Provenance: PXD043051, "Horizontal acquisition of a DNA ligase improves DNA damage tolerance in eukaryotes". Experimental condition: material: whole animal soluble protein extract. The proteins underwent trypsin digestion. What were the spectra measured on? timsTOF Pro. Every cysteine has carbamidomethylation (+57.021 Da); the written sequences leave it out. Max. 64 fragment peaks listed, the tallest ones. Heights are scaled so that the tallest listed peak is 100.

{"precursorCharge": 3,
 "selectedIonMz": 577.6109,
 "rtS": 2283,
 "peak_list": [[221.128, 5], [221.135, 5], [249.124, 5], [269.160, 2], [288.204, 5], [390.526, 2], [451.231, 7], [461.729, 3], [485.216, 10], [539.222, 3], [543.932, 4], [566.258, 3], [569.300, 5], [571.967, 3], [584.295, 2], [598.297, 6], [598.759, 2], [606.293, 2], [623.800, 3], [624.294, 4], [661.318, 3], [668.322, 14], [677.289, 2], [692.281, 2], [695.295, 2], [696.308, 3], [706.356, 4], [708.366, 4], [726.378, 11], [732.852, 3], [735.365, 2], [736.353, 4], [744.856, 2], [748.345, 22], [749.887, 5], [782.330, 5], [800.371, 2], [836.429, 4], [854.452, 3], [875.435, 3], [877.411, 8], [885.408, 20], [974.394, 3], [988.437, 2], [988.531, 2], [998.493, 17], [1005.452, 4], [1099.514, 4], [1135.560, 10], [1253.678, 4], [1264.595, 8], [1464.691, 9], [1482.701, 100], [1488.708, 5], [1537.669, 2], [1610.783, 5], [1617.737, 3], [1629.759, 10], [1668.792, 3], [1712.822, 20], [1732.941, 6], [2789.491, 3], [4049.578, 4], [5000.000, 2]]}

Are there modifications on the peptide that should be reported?
No, none to report.

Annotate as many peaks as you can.
288.20: y2; 661.32: y5; 748.35: y6; 885.41: y7; 998.49: y8; 1135.56: y9; 1264.60: y10; 668.32: y11++; 1482.70: y12; 1629.76: y13; 543.93: y13+++; 249.12: b2; 623.80: y10-H2O++; 624.29: y10-NH3++; 1464.69: y12-H2O; 732.85: y12-H2O++; 221.13: a2; 451.23: internal AEHL; 485.22: internal FAEH

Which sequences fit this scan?
TFFAEHLHSDEEIR
Assignment confidence: almost certain